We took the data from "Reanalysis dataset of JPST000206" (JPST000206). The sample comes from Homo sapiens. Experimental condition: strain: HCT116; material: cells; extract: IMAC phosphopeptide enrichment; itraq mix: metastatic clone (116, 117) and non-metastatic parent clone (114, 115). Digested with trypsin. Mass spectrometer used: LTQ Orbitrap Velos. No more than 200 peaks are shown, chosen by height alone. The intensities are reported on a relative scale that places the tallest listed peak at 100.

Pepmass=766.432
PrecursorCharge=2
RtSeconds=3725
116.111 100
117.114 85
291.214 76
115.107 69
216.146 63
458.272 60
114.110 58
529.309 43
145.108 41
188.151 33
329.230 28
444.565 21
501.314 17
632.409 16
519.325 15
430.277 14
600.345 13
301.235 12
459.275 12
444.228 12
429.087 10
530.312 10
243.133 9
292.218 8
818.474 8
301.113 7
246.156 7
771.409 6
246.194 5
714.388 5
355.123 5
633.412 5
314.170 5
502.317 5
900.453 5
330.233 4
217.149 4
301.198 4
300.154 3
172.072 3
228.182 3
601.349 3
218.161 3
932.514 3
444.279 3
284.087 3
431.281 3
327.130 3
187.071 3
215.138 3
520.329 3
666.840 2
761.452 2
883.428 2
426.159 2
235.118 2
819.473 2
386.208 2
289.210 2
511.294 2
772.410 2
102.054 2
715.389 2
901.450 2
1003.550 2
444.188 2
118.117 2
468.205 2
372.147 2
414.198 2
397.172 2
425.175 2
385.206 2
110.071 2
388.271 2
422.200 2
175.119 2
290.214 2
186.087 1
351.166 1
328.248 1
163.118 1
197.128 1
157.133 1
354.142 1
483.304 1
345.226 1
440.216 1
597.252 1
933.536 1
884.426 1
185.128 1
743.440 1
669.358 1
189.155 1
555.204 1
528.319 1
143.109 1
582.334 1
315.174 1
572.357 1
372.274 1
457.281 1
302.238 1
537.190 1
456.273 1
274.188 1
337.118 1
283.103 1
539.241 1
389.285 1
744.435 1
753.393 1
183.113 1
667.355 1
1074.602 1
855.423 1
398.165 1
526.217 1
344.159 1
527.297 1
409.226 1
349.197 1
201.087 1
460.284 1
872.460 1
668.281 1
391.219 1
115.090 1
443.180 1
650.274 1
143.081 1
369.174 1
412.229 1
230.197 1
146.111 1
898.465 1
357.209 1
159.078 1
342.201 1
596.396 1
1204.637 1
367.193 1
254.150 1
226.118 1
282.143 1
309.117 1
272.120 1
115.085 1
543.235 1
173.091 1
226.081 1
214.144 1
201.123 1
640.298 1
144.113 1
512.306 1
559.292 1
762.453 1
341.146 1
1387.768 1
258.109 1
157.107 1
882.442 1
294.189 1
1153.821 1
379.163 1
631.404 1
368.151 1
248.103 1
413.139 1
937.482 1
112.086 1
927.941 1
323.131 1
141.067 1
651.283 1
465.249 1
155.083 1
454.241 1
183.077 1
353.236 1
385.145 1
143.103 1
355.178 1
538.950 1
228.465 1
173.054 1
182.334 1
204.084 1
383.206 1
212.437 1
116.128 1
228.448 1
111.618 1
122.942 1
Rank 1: (+144.10)-ALEAANGELEVK(+144.10), probability 99%
Share of listed intensity explained: 83% | Backbone bonds with an ion: 10 of 11 | Precursor neutral mass: 1530.849 Da | Stretches of unproven order: E10-V11
Fragment matches: 102.054 -> imm E, 114.110 -> reporter ion, 115.085 -> internal AA-CO, 115.107 -> reporter ion, 116.111 -> reporter ion, 117.114 -> reporter ion, 118.117 -> reporter ion M+1, 143.081 -> internal AA, 145.108 -> intact tag, 146.111 -> intact tag M+1, 159.078 -> internal GE-CO, 172.072 -> internal NG, 173.091 -> internal EA-CO, 183.077 -> internal EA-H2O, 186.087 -> internal AN, 187.071 -> internal GE, 188.151 -> a1, 189.155 -> a1 M+1, 201.087 -> internal EA, 215.138 -> internal LE-CO, 216.146 -> b1, 217.149 -> b1 M+1, 243.133 -> internal LE, 272.120 -> internal EAA, 274.188 -> y1-NH3, 282.143 -> internal GEL-H2O, 283.103 -> internal NGE-H2O, 291.214 -> y1, 292.218 -> y1 M+1, 300.154 -> internal GEL, 301.113 -> internal NGE, 301.235 -> a2, 302.238 -> a2 M+1, 314.170 -> internal LEA, 315.174 -> internal LEA M+1, 329.230 -> b2, 330.233 -> b2 M+1, 342.201 -> internal LEV, 372.147 -> internal ANGE, 372.274 -> y2-H2O, 385.206 -> internal LEAA, 414.198 -> internal NGEL, 430.277 -> a3, 431.281 -> a3 M+1, 458.272 -> b3, 459.275 -> b3 M+1, 460.284 -> b3 M+2, 501.314 -> y3-H2O, 502.317 -> y3-H2O M+1, 511.294 -> b4-H2O, 519.325 -> y3, 520.329 -> y3 M+1, 529.309 -> b4, 530.312 -> b4 M+1, 572.357 -> a5, 582.334 -> b5-H2O, 600.345 -> b5, 601.349 -> b5 M+1, 632.409 -> y4, 633.412 -> y4 M+1, 714.388 -> b6, 715.389 -> b6 M+1, 743.440 -> y5-H2O, 744.435 -> y5-H2O M+1, 753.393 -> b7-H2O, 761.452 -> y5, 762.453 -> y5 M+1, 771.409 -> b7, 772.410 -> b7 M+1, 818.474 -> y6, 819.473 -> y6 M+1, 872.460 -> a8, 882.442 -> b8-H2O, 883.428 -> b8-NH3, 884.426 -> b8-NH3 M+1, 900.453 -> b8, 901.450 -> b8 M+1, 932.514 -> y7, 1003.550 -> y8